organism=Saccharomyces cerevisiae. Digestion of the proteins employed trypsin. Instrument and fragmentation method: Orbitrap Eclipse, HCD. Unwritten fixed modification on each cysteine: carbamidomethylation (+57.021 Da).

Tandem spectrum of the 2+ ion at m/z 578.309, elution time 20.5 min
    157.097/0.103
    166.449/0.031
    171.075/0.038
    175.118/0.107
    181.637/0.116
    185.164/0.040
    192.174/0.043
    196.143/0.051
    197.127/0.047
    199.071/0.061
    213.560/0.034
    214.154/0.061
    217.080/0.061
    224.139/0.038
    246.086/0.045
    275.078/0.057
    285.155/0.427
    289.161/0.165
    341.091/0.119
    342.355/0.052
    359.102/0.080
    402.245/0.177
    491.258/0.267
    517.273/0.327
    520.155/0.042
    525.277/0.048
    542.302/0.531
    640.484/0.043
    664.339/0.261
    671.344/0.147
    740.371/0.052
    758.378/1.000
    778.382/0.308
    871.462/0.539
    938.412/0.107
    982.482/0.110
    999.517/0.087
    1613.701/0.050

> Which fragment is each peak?
157.10 = b2, 175.12 = y1, 199.07 = int SE-18, 217.08 = int SE, 285.16 = b3, 491.26 = y9-18^2, 525.28 = y5-17, 542.30 = y5, 671.34 = y6, 740.37 = y7-18, 758.38 = y7, 871.46 = y8, 982.48 = y9-17, 999.52 = y9

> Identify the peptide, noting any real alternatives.
GVQISEPNGVR (confidence 0.99)

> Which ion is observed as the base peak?
m/z 758.378: y7, the last 7 residues (SEPNGVR), charge 1+.